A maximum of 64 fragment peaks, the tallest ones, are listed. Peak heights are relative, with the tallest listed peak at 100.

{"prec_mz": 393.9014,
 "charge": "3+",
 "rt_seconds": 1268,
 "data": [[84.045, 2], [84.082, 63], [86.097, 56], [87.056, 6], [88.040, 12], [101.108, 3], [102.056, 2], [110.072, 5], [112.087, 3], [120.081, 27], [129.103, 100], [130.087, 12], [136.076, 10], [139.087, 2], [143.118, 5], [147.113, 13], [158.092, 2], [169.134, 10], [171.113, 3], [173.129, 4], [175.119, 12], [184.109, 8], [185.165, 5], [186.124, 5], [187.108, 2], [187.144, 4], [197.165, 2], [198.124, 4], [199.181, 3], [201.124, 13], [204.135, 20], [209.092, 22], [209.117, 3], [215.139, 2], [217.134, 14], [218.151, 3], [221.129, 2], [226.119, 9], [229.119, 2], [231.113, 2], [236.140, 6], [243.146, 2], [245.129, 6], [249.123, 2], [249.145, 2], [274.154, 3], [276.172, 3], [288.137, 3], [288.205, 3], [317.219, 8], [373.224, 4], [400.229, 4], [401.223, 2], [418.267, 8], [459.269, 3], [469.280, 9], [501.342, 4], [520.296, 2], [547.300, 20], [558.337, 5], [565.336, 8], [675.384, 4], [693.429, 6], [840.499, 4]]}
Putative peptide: NKPFKFTLGK - near certain, 99%
Elemental formula: C57H90N14O13
Calculated mass: 1178.6812 Da
Precursor error: +1.0 ppm
Explained intensity: 64%
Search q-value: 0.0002
Order not shown by the fragments: N1-K2
Assigned peaks: y1-H2O = 129.103, K-NH3 immonium = 84.082, L/I immonium = 86.097, F immonium = 120.081, y2 = 204.135, y1 = 147.113, y4-NH3²⁺ = 201.124, y1-NH3 = 130.087, y8²⁺ = 469.280, b2-NH3 = 226.119, y3 = 317.219, y4 = 418.267, y5 = 565.336, y6 = 693.429, a1 = 87.056, y2-H2O = 186.124, KPF internal = 373.224, y7 = 840.499, K immonium = 101.108, b2 = 243.146, PFKF internal = 520.296, y2-NH3 = 187.108

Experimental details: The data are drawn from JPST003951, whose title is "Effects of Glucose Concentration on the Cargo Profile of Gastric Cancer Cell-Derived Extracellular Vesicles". The sample under study is from Mus musculus. Proteins were subjected to digestion with trypsin. Acquisition instrument: Q Exactive.